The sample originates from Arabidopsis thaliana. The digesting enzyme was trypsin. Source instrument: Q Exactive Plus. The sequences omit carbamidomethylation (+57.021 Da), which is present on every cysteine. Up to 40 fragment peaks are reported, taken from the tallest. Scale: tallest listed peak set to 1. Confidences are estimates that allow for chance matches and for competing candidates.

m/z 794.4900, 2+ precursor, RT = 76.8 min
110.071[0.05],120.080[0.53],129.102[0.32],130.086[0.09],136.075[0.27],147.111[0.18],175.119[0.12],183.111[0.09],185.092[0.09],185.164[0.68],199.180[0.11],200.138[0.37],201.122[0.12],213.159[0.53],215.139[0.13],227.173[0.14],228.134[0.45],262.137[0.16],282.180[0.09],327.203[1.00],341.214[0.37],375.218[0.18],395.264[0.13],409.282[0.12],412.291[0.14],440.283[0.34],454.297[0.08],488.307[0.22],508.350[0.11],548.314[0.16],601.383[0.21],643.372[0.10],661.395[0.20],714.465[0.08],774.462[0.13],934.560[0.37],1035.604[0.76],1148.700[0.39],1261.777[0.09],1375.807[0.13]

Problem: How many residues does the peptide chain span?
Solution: Residue count: 14.

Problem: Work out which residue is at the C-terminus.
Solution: K, lysine.

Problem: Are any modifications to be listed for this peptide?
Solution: Modifications to report: none.

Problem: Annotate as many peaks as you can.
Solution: 147.111 [y1]; 262.137 [y2]; 375.218 [y3]; 488.307 [y4]; 601.383 [y5]; 714.465 [y6]; 934.560 [y8]; 1035.604 [y9]; 1148.700 [y10]; 1261.777 [y11]; 1375.807 [y12]; 213.159 [b2]; 327.203 [b3]; 440.283 [b4]; 129.102 [y1-H2O]; 130.086 [y1-NH3]; 185.164 [a2]; 412.291 [a4]; 199.180 [internal LL-CO]; 200.138 [internal LN-CO]; 215.139 [internal LT]; 227.173 [internal LL]; 228.134 [internal LN]; 341.214 [internal LNL]; 454.297 [internal LNLL]; 136.075 [imm. Y]

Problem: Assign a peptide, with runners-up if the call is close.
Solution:
1) VLNLLTGYILLLDK | very strong, 99%

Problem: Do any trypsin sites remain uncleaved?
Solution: Count: 0.

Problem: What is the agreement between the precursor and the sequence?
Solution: Theoretical m/z = 794.4896, thus error = +0.5 ppm.